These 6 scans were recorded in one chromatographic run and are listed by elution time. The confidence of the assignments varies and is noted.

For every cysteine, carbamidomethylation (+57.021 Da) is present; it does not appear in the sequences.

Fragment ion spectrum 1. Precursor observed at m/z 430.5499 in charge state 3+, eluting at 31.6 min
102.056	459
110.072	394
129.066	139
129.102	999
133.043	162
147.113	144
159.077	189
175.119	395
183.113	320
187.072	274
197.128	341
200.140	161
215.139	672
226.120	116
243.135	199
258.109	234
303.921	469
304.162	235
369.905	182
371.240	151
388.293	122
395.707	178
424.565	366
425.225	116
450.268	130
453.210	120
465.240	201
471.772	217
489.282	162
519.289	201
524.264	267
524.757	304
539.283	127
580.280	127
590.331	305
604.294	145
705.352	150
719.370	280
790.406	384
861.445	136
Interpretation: LEDAAAEASKER
Estimated confidence: near certain
Interpreted peaks: 102.056 = E immonium, 175.119 = y1, 215.139 = a2, 243.135 = b2, 258.109 = internal DAA, 304.162 = y2, 395.707 = y7++, 519.289 = y4, 524.264 = y10++, 590.331 = y5, 719.370 = y6, 790.406 = y7, 861.445 = y8

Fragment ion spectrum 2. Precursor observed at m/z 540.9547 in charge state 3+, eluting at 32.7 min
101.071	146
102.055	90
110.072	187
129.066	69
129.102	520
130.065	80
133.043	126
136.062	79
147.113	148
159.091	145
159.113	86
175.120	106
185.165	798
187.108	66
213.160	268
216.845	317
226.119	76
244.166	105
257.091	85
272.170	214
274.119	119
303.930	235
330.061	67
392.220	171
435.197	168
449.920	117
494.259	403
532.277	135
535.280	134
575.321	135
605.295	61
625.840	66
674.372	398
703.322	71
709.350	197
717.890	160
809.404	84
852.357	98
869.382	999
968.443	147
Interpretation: WSPTPNRKPEPSPK
Estimated confidence: very likely
Interpreted peaks: 102.055 = E immonium, 129.102 = y1-H2O, 147.113 = y1, 159.091 = W immonium, 244.166 = y2, 274.119 = b2, 449.920 = y12+++, 535.280 = prec-NH3+++, 575.321 = y10++, 674.372 = y12++, 717.890 = y13++

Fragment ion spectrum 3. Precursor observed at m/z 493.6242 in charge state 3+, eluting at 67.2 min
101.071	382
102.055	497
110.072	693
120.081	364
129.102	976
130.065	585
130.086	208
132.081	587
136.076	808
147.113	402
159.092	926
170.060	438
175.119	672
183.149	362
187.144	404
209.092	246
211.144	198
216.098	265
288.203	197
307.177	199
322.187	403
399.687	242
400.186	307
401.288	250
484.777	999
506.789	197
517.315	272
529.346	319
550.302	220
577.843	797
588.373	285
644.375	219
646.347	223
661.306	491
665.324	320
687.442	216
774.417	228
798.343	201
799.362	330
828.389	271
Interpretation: QPVPLEQVEALKK
Estimated confidence: very likely
Interpreted peaks: 101.071 = a1, 102.055 = E immonium, 129.102 = y1-H2O, 130.086 = y1-NH3, 147.113 = y1, 209.092 = b2-NH3, 307.177 = b3-H2O, 517.315 = b5-H2O, 577.843 = y10++, 588.373 = y5, 646.347 = b6-H2O, 687.442 = y6, 774.417 = b7-H2O

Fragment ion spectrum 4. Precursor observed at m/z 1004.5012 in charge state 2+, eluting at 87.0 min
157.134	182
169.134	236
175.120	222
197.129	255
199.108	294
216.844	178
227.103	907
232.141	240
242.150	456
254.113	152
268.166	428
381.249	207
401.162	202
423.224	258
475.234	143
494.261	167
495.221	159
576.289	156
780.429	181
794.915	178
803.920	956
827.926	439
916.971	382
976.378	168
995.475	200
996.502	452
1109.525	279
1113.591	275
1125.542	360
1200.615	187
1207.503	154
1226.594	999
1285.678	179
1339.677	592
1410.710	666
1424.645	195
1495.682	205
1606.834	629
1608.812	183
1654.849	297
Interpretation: CLFASGSPFEPVKLQDGR
Estimated confidence: toss-up
Interpreted peaks: 175.120 = y1, 232.141 = y2, 475.234 = y4, 1285.678 = y11

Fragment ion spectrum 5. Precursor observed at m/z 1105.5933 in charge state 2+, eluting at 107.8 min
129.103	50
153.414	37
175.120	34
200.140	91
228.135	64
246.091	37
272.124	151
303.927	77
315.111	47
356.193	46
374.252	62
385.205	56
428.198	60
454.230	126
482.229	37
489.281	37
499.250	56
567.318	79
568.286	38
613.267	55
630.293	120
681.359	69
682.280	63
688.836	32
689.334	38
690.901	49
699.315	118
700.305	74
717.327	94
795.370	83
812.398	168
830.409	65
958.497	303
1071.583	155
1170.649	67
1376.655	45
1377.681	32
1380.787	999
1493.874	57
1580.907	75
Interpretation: DGVINMSIPIVLPVSADDKAR
Estimated confidence: near certain
Interpreted peaks: 175.120 = y1, 200.140 = internal KA, 228.135 = internal IN, 246.091 = internal NM, 272.124 = b3, 374.252 = y3, 385.205 = b4, 482.229 = b5-NH3, 489.281 = y4, 499.250 = b5, 613.267 = b6-NH3, 630.293 = b6, 689.334 = a7, 690.901 = y13++, 699.315 = b7-H2O, 700.305 = b7-NH3, 717.327 = b7, 812.398 = b8-H2O, 830.409 = b8, 958.497 = y9, 1071.583 = y10, 1170.649 = y11, 1380.787 = y13, 1493.874 = y14, 1580.907 = y15

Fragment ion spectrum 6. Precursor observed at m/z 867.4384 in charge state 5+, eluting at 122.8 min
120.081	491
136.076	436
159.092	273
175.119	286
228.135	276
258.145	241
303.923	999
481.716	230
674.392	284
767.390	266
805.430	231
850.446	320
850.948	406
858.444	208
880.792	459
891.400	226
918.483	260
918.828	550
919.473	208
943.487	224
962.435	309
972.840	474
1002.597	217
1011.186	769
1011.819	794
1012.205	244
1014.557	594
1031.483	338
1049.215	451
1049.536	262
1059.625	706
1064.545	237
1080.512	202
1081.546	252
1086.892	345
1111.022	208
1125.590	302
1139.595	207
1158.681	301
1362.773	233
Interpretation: TACTNTLEALNLDYLDLYLIHWPMGFKPGEKDIPLDR
Estimated confidence: very likely
Interpreted peaks: 120.081 = F immonium, 136.076 = Y immonium, 159.092 = W immonium, 175.119 = y1, 850.446 = y15++, 850.948 = y15++ 13C, 880.792 = y22+++, 891.400 = b8, 918.483 = y23+++, 943.487 = y16++, 962.435 = b9, 972.840 = y24+++, 1011.186 = y25+++, 1086.892 = y27+++, 1139.595 = y10

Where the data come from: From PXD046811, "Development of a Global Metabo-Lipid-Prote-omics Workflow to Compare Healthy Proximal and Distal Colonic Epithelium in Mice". The origin of the sample is Mus musculus. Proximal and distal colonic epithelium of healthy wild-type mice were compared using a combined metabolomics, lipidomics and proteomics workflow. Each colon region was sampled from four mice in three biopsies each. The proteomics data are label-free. Digestion was done with trypsin. Acquisition: HCD on Q Exactive HF-X.